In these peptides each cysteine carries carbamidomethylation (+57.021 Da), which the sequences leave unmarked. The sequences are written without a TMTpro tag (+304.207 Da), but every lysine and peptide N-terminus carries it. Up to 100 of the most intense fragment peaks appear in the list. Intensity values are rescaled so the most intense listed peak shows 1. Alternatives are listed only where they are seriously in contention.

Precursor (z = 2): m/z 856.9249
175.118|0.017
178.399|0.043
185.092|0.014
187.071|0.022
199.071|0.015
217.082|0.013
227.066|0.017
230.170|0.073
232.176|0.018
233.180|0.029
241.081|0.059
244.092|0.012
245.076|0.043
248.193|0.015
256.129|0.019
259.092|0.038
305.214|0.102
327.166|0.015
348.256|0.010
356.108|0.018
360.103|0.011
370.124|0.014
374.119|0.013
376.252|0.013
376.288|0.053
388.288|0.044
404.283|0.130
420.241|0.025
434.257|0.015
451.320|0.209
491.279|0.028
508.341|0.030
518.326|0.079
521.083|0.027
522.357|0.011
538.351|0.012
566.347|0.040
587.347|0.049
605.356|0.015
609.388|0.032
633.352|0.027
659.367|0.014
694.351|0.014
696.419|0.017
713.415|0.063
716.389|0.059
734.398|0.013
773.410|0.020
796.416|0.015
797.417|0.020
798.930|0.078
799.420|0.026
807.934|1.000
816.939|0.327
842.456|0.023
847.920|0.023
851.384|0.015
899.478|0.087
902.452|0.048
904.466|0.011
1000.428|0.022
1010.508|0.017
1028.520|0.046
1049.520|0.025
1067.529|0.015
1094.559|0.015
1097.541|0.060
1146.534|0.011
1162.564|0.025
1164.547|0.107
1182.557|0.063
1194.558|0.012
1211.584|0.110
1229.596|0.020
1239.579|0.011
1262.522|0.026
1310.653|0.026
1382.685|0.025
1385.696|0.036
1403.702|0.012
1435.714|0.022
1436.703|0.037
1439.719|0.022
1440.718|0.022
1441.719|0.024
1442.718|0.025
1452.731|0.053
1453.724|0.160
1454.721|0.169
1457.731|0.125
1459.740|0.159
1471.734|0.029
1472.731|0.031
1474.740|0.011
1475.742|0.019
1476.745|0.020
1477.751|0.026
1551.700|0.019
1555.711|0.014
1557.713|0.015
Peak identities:
  451.320 y1+
  566.347 y2+
  713.415 y3+
  842.456 y4+
  899.478 y5+
  1028.520 y6+
  404.283 b1+
  518.326 b2+
  1000.428 b6+
  1262.522 b8+
  1010.508 y6-H2O+
  1097.541 y7-H3PO4+
  1211.584 y8-H3PO4+
  587.347 b3-H3PO4+
  716.389 b4-H3PO4+
  773.410 b5-H3PO4+
  902.452 b6-H3PO4+
  1049.520 b7-H3PO4+
  1164.547 b8-H3PO4+
  376.288 a1+
  807.934 prec-H3PO4++
  847.920 prec-H2O++
  187.071 internal-EG
  305.214 intact tag
Matches:
1) VNS(ph)EGEFDK	secure, 99%
Modifications: phosphorylation on S3
Calculated mass: 1711.8315 Da
Share of listed intensity explained: 48%
Bond coverage: 8 of 8
Source protein: Ubiquitin carboxyl-terminal hydrolase 33 (USP33, Q8TEY7)
Protein's organism: Homo sapiens

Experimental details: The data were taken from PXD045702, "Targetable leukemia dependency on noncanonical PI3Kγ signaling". This one is from Homo sapiens. The sample: extract: phosphopeptide enrichment (Fe-NTA). Digestion was done with trypsin. Spectra were recorded on Orbitrap Fusion Lumos using HCD fragmentation.